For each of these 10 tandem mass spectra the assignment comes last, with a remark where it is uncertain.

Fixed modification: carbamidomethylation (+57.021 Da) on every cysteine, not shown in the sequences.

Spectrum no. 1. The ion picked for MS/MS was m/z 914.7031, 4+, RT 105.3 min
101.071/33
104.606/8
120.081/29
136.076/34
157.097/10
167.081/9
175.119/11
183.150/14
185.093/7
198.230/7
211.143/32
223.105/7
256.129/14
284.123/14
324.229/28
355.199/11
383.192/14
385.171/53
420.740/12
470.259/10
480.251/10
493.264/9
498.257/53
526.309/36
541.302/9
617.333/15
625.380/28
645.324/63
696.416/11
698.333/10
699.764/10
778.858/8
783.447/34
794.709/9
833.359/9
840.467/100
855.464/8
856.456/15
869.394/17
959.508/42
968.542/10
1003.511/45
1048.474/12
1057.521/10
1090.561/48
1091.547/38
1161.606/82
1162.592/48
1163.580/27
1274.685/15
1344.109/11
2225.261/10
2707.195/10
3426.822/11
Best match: PSAELFPIIVSQDCGHEETAQAIASYGSAVTHIR isolated at M+1 (strong)
Fragment matches: y8 = 840.467; y11 = 1161.606; b6 = 645.324; b5 = 498.257; b4 = 385.171; y10 = 1090.561; y4 = 526.309; immonium Y = 136.076; y7 = 783.447; immonium Q = 101.071; PI internal = 211.143; immonium F = 120.081; PII internal = 324.229; y5 = 625.380; y12 = 1274.685; a6 = 617.333; b3 = 256.129; PI-CO internal = 183.150; y8²⁺ = 420.740; y1 = 175.119; y6 = 696.416; y25²⁺ = 1344.109; a2 = 157.097; b9 = 968.542; b5-H2O = 480.251; a5 = 470.259; b2-H2O = 167.081; y9-H2O²⁺ = 493.264; b8 = 855.464; b2 = 185.093

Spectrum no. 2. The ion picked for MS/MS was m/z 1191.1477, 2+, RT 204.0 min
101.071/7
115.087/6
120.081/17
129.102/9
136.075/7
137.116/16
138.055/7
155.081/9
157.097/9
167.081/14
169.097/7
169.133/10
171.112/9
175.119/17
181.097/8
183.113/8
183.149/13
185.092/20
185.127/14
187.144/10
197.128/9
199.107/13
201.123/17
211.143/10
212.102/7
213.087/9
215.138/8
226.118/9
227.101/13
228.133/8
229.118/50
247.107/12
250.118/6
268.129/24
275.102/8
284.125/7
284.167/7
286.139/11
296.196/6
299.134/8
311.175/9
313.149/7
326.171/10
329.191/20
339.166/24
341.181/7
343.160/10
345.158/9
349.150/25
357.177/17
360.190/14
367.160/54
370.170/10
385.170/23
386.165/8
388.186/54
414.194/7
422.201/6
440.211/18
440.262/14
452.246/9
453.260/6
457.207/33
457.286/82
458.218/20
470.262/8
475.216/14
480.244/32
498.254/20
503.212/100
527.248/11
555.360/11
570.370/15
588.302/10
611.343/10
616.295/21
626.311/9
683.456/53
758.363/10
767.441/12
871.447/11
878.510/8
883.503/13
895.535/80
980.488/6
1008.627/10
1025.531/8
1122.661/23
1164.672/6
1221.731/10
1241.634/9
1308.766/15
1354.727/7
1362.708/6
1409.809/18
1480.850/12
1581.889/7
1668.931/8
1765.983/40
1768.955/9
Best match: (-17.03)-QYLDLPSTATSVNIPDLLPGRK (very strong)
Fragment matches: b4 = 503.212; y4 = 457.286; y8 = 895.535; b3 = 388.186; y6 = 683.456; y17 = 1765.983; PST-H2O internal = 268.129; y10 = 1122.661; b5 = 616.295; y13 = 1409.809; NIPD internal = 440.211; PSTA internal = 357.177; y12 = 1308.766; y5 = 570.370; y4-NH3 = 440.262; a4 = 475.216; a3 = 360.190; y17²⁺ = 883.503; y14 = 1480.850; a2 = 247.107; PST internal = 286.139; y11 = 1221.731; y9 = 1008.627; DLP internal = 326.171; a5 = 588.302; b3-H2O = 370.170; y1-H2O = 129.102; y8-NH3 = 878.510; y16 = 1668.931; b2 = 275.102; y15 = 1581.889; immonium Q = 101.071; immonium Y = 136.075

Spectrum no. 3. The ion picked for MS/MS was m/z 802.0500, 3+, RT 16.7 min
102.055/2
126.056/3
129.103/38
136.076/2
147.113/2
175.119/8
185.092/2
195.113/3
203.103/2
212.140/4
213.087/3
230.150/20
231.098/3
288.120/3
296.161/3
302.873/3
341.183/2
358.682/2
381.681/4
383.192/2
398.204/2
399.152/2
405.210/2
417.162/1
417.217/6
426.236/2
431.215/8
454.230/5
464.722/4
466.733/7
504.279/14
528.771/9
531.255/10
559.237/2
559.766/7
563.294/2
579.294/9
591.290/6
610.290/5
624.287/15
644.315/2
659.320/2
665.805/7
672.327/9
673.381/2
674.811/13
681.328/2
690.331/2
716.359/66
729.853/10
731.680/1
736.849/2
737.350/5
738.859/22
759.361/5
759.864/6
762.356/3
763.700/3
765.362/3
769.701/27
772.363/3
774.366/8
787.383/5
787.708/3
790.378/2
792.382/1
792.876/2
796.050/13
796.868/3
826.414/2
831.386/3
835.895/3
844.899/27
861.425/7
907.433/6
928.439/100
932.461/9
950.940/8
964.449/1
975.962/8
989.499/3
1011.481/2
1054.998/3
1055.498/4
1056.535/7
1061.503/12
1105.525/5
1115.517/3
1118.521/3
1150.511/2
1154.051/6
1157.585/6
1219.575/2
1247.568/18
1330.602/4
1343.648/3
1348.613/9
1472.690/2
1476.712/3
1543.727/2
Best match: PPTSAHGNVAEGETKPDPDVTER (very strong)
Fragment matches: y8 = 928.439; y6 = 716.359; y22³⁺ = 769.701; b17²⁺ = 844.899; b15²⁺ = 738.859; TK internal = 230.150; b13 = 1247.568; b13²⁺ = 624.287; y4 = 504.279; b14²⁺ = 674.811; p-H2O³⁺ = 796.050; b11 = 1061.503; b11²⁺ = 531.255; b15-H2O²⁺ = 729.853; b10 = 932.461; b14 = 1348.613; y10²⁺ = 579.294; y12²⁺ = 672.327; y9²⁺ = 528.771; y1 = 175.119; b19²⁺ = 950.940; b9²⁺ = 431.215; y18²⁺ = 975.962; b10²⁺ = 466.733; y9 = 1056.535; b9 = 861.425; b14-H2O²⁺ = 665.805; b12²⁺ = 559.766; b6 = 591.290; y10 = 1157.585; y17²⁺ = 907.433; y22²⁺ = 1154.051; y21³⁺ = 737.350; y21²⁺ = 1105.525; b16²⁺ = 787.383; b5 = 454.230; y8²⁺ = 464.722; TK-H2O internal = 212.140; b8²⁺ = 381.681; y20²⁺+i = 1055.498; b14-H2O = 1330.602; y7 = 831.386; y12 = 1343.648; PD internal = 213.087; b12 = 1118.521; y14²⁺ = 772.363; b3 = 296.161; b2 = 195.113; b8 = 762.356; b15 = 1476.712; b22²⁺ = 1115.517; y20²⁺ = 1054.998; ET internal = 231.098; GET internal = 288.120; b17-H2O²⁺ = 835.895; y6²⁺ = 358.682; y13²⁺ = 736.849; y13 = 1472.690; b4 = 383.192; KPD internal = 341.183; y19²⁺ = 1011.481; a13 = 1219.575; ET-CO internal = 203.103; immonium E = 102.055; a5 = 426.236; PD-CO internal = 185.092; y14 = 1543.727; a6 = 563.294; y3 = 405.210; EGET internal = 417.162

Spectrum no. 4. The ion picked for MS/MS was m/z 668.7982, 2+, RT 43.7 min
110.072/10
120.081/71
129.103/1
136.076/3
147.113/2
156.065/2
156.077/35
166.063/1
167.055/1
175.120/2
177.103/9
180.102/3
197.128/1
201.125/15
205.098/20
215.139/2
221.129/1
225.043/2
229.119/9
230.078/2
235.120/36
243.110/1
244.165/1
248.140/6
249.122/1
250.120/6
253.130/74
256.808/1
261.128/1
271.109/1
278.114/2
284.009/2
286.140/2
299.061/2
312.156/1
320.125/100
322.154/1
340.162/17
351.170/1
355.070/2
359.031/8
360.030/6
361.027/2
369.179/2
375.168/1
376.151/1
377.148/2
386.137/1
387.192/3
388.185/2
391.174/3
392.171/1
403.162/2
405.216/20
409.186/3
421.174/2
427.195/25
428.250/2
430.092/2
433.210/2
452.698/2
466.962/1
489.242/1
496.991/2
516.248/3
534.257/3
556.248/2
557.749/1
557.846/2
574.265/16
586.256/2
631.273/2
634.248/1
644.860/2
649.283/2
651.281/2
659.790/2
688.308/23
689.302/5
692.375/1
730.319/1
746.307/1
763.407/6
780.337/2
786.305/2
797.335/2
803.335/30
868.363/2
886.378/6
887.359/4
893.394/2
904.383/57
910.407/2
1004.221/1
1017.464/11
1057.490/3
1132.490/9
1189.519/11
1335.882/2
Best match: FGDLTDNFSSPH (very strong)
Fragment matches: b3 = 320.125; y2 = 253.130; immonium F = 120.081; y8 = 904.383; y2-H2O = 235.120; y1 = 156.077; y7 = 803.335; y4 = 427.195; y6 = 688.308; b2 = 205.098; a4 = 405.216; y3 = 340.162; y5 = 574.265; DL-CO internal = 201.125; y11 = 1189.519; y9 = 1017.464; immonium H = 110.072; a2 = 177.103; DL internal = 229.119; y10 = 1132.490; y8-H2O = 886.378; y8-NH3 = 887.359; b5-H2O = 516.248; GDLT internal = 387.192; y4-H2O = 409.186; b5 = 534.257; y7-NH3 = 786.305; b4 = 433.210; p-H2O²⁺ = 659.790; GDL internal = 286.140; b6 = 649.283; y8²⁺ = 452.698; b6-H2O = 631.273; y5-H2O = 556.248; DN internal = 230.078; DNF internal = 377.148; LT internal = 215.139; y11-H2O²⁺ = 586.256; y10-H2O²⁺ = 557.749; b7-NH3 = 746.307; y3-H2O = 322.154; LT-H2O internal = 197.128

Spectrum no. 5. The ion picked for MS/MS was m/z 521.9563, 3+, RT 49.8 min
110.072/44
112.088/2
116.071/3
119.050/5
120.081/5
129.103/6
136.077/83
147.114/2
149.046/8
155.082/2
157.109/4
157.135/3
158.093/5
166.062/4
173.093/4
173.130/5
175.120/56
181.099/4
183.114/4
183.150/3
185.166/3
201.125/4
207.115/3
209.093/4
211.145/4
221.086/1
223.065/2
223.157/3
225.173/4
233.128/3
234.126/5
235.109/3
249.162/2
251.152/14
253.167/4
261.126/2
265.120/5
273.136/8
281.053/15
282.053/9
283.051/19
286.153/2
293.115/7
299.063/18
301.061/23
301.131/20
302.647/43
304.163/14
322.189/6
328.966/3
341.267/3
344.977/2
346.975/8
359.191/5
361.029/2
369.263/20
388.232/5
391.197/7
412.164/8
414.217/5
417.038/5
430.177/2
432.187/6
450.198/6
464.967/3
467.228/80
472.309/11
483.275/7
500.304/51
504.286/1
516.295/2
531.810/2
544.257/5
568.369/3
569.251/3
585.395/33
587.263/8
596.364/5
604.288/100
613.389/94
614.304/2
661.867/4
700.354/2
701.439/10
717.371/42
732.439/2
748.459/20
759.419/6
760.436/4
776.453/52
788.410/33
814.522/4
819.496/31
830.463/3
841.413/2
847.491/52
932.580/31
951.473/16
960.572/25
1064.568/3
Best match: RLVMLYALHYER (very strong)
Fragment matches: y4 = 604.288; b5 = 613.389; immonium Y = 136.077; y3 = 467.228; y1 = 175.120; b6 = 776.453; b7 = 847.491; b4 = 500.304; immonium H = 110.072; y4²⁺ = 302.647; y5 = 717.371; y6 = 788.410; a5 = 585.395; a8 = 932.580; a7 = 819.496; b8 = 960.572; a6 = 748.459; b3 = 369.263; HY internal = 301.131; y7 = 951.473; y2 = 304.163; LH internal = 251.152; a4 = 472.309; HY-CO internal = 273.136; HYE-H2O internal = 412.164; y4-NH3 = 587.263; YE internal = 293.115; b4-NH3 = 483.275; b6-NH3 = 759.419; ALH internal = 322.189; y3-NH3 = 450.198; y1-NH3 = 158.093; YE-CO internal = 265.120; b5-NH3 = 596.364; y5²⁺ = 359.191; LHY internal = 414.217; y1-H2O = 157.109; b2-NH3 = 253.167; a3 = 341.267; YA internal = 235.109; YA-CO internal = 207.115; y8 = 1064.568; b7-NH3 = 830.463; LH-CO internal = 223.157; HYE internal = 430.177; immonium R-NH3 = 112.088; y2-H2O = 286.153

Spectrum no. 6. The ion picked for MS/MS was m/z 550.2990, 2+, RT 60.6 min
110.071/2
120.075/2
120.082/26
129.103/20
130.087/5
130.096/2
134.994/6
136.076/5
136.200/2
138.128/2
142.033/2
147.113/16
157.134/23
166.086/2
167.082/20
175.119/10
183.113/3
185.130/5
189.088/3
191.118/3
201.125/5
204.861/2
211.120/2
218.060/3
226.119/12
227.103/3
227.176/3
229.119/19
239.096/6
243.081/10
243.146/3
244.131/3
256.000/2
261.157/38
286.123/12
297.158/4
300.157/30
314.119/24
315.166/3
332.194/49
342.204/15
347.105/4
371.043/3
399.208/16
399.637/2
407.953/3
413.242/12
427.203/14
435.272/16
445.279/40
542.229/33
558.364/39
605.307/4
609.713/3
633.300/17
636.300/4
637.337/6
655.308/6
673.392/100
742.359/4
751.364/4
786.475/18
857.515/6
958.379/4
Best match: (-17.03)-QMALDLLANK (very strong)
Fragment matches: y6 = 673.392; y3 = 332.194; y4 = 445.279; y5 = 558.364; y2 = 261.157; b5 = 542.229; ALD internal = 300.157; b3 = 314.119; AL-CO internal = 157.134; y1-H2O = 129.103; LD internal = 229.119; y7 = 786.475; y1 = 147.113; a4 = 399.208; LDL internal = 342.204; b4 = 427.203; a3 = 286.123; ALDL internal = 413.242; b2 = 243.081; y8 = 857.515; LD-CO internal = 201.125; AL internal = 185.130; y1-NH3 = 130.087; y2-NH3 = 244.131; LL internal = 227.176; y2-H2O = 243.146; y3-NH3 = 315.166

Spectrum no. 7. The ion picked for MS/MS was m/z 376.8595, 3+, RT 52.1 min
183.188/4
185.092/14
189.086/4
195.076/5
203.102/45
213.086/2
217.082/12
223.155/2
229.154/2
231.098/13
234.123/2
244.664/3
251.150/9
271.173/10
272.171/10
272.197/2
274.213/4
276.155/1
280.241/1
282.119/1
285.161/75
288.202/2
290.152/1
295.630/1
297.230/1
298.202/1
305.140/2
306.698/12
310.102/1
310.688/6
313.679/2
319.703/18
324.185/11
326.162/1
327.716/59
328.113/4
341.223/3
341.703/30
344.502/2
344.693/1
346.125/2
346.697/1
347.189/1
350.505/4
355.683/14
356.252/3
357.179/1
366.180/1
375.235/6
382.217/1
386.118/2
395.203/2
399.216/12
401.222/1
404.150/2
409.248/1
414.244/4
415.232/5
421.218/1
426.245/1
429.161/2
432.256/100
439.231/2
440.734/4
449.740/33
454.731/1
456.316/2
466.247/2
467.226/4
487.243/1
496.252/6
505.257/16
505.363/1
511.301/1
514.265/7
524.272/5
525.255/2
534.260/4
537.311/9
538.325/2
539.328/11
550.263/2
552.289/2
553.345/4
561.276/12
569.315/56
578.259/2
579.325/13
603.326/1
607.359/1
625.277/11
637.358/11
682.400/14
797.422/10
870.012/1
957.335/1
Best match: TETDLHGSLR (very strong)
Fragment matches: y4 = 432.256; y5²⁺ = 285.161; y5 = 569.315; a2 = 203.102; y8²⁺ = 449.740; y6²⁺ = 341.703; y9-H2O²⁺ = 505.257; y6 = 682.400; b2 = 231.098; y7²⁺ = 399.216; TD internal = 217.082; y7 = 797.422; y2-NH3 = 271.173; LH internal = 251.150; y9²⁺ = 514.265; y3 = 375.235; y4-NH3 = 415.232; y8-H2O²⁺ = 440.734; y4-H2O = 414.244; ETD-H2O internal = 328.113; TD-CO internal = 189.086; TDLH internal = 467.226; LH-CO internal = 223.155; ETD internal = 346.125; y2 = 288.202; b2-H2O = 213.086; b4-H2O = 429.161; y5-NH3 = 552.289; LHGS internal = 395.203; y5-H2O²⁺ = 276.155; HGS internal = 282.119

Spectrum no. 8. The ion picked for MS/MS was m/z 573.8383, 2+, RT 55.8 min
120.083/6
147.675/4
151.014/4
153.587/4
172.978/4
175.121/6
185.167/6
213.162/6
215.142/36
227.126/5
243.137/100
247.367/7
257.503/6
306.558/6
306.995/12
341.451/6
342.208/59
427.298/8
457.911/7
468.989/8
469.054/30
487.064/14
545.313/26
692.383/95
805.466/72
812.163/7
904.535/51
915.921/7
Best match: (+43.01)-QAVLFTLRR (weak)
Fragment matches: y1 = 175.121; immonium F = 120.083

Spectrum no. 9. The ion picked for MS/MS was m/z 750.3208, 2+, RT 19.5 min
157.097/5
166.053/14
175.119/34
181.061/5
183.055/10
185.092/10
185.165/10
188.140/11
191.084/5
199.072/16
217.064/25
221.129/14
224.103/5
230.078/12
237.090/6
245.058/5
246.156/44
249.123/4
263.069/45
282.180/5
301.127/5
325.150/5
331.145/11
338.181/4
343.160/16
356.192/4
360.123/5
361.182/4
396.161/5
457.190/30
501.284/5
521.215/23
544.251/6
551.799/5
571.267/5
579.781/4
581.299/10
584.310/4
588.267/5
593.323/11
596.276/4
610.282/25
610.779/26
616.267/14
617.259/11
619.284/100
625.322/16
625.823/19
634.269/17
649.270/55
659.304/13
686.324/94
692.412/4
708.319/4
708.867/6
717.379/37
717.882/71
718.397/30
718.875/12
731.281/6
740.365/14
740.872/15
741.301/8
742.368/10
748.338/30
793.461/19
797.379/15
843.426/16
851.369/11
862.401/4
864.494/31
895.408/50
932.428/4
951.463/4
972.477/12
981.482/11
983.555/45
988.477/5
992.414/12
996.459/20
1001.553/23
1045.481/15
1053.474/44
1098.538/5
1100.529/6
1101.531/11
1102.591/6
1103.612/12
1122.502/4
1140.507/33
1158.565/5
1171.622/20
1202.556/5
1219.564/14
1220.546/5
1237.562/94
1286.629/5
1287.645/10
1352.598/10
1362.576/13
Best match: M(+15.99)DPSGTFVQCDAR (strong)
Fragment matches: y11²⁺ = 619.284; y11 = 1237.562; y5 = 649.270; y7 = 895.408; b2 = 263.069; y9 = 1053.474; y2 = 246.156; y1 = 175.119; y10 = 1140.507; y6 = 748.338; y11-NH3²⁺ = 610.779; y11-H2O²⁺ = 610.282; y4 = 521.215; y8 = 996.459; PSGT internal = 343.160; b2-CH4SO = 199.072; TF-CO internal = 221.129; y11-H2O = 1219.564; b8 = 851.369; PS internal = 185.092; y12 = 1352.598; p-H2O²⁺ = 741.301; b2-H2O = 245.058; b3 = 360.123; y11-NH3 = 1220.546; PS-CO internal = 157.097; TF internal = 249.123; y3 = 361.182; y10-H2O = 1122.502

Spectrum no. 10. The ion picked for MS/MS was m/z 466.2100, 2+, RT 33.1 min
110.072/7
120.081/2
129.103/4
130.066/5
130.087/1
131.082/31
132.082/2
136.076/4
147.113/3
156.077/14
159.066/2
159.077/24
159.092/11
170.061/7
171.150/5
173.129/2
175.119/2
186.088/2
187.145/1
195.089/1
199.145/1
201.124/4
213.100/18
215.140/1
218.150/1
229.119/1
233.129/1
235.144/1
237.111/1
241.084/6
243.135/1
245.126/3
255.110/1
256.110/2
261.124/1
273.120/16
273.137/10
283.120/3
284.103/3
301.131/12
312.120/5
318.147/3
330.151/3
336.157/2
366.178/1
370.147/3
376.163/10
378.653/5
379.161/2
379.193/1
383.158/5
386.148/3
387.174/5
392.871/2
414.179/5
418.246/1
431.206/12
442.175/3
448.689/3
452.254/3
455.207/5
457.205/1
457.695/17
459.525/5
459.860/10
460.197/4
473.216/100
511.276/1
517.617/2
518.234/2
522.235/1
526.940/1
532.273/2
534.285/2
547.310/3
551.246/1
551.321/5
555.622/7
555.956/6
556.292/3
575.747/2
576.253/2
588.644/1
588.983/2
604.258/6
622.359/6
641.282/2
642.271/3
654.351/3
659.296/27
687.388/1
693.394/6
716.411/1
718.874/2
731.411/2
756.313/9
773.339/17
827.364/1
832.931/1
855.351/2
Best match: SANWPYGH (very strong)
Fragment matches: y4 = 473.216; a2 = 131.082; y5 = 659.296; b2 = 159.077; y2 = 213.100; p-NH3²⁺ = 457.695; y6 = 773.339; b3 = 273.120; y1 = 156.077; NW internal = 301.131; immonium W = 159.092; NW-CO internal = 273.137; y3 = 376.163; y6-NH3 = 756.313; immonium H = 110.072; y7-NH3²⁺ = 414.179; y4-H2O = 455.207; y6²⁺ = 387.174; immonium Y = 136.076; b4-NH3 = 442.175; PYG internal = 318.147; a3 = 245.126; y5²⁺ = 330.151; AN internal = 186.088; b3-H2O = 255.110; y2-H2O = 195.089; PY-CO internal = 233.129; p-H2O²⁺ = 457.205; y4²⁺ = 237.111; PY internal = 261.124

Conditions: Organism(s): Homo sapiens. Fragmentation method: HCD.